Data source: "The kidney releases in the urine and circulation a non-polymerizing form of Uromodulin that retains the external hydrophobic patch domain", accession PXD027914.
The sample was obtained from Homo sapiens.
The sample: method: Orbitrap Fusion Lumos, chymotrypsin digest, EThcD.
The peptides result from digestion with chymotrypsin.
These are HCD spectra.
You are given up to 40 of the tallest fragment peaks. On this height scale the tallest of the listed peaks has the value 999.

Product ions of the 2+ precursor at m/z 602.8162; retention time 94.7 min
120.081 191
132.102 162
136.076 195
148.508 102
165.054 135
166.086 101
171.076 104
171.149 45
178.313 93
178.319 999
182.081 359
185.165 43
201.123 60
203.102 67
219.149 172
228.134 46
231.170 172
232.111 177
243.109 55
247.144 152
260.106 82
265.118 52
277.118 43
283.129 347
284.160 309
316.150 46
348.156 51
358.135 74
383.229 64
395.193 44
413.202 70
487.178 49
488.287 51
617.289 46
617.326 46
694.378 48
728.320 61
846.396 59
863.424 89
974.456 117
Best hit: VFLGAEDGGQVL (99%)
Monoisotopic mass: 1203.6136 Da
Error: +3.6 ppm
Matched intensity: 24%
Bonds covered: 6 of 11
Taxon: Bos taurus
Precursor neutral mass: 1203.618 Da
Order taken from the database: V1-F2, L3-A5, D7-G9
Peak assignments: 120.08 (imm F); 132.10 (y1); 219.15 (a2); 231.17 (y2); 243.11 (int. GGQ); 247.14 (b2); 358.14 (int. DGGQ); 488.29 (b5); 617.33 (b6); 846.40 (b9); 974.46 (b10)